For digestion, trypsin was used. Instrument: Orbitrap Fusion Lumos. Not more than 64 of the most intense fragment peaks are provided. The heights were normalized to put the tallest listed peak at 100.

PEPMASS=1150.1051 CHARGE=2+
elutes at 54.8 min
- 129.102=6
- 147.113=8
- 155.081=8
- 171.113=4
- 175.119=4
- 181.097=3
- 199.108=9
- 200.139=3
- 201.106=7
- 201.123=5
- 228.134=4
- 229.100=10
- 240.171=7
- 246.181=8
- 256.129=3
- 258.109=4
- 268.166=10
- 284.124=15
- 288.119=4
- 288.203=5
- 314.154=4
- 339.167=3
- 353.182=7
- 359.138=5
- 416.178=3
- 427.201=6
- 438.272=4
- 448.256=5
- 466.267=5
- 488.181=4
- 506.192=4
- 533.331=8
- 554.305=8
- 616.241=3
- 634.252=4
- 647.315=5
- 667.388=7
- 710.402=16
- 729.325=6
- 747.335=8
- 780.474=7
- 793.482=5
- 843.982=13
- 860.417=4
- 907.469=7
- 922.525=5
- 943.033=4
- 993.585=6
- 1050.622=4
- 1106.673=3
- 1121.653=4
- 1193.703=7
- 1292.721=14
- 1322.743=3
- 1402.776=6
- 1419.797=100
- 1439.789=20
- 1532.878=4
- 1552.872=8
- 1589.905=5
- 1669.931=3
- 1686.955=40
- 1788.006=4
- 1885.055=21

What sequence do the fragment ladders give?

The neutral mass calculated from the precursor m/z 1150.1051 and charge 2+ is 2298.196 Da.

We read the y series from the C-terminus, starting from water plus a proton (19.018):
y1 175.119: +156.101 = R
y2 288.203: +113.084 = L/I
y4 554.305: +266.102 = a gap (could be E + H, in either order)
y5 667.388: +113.083 = L/I
y6 780.474: +113.086 = L/I
y8 993.585: +213.111 = a gap (could be G + R, or N + V, in either order)
y9 1106.673: +113.088 = L/I
y10 1193.703: +87.030 = S
y11 1322.743: +129.040 = E
y12 1419.797: +97.054 = P
y13 1532.878: +113.081 = L/I
y14 1589.905: +57.027 = G
y15 1686.955: +97.050 = P
y16 1788.006: +101.051 = T
y17 1885.055: +97.049 = P
From: last y ion; to: whole peptide (MH+); difference: 414.15 = an unassigned stretch

Result: [414.15]PTPGLPESL[213.111]LL[266.102]LR, incomplete where a mass is shown. L is written for L/I.

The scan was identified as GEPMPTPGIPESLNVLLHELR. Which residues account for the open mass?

GEPM accounts for the 414.15 gap (calc. 414.157).
NV accounts for the 213.111 gap (calc. 213.111).
HE accounts for the 266.102 gap (calc. 266.102).
The whole peptide comes to 2298.204 Da, against 2298.196 measured.

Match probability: 99%
Explained peaks:
* 155.08 = internal PG
* 171.11 = internal GI
* 175.12 = y1
* 181.10 = internal PT-H2O
* 199.11 = internal PT
* 200.14 = internal LN-CO
* 201.11 = internal PM-CO
* 201.12 = internal SL
* 228.13 = internal LN
* 229.10 = internal PM
* 256.13 = a3
* 268.17 = internal PGI
* 284.12 = b3
* 288.20 = y2
* 353.18 = internal PTPG
* 427.20 = internal PMPT
* 466.27 = internal PTPGI
* 554.31 = y4
* 667.39 = y5
* 710.40 = y12 2+
* 780.47 = y6
* 843.98 = y15 2+
* 943.03 = y17 2+
* 993.59 = y8
* 1106.67 = y9
* 1193.70 = y10
* 1322.74 = y11
* 1402.78 = y12-NH3
* 1419.80 = y12
* 1532.88 = y13
* 1589.91 = y14
* 1669.93 = y15-NH3
* 1686.96 = y15
* 1788.01 = y16
* 1885.06 = y17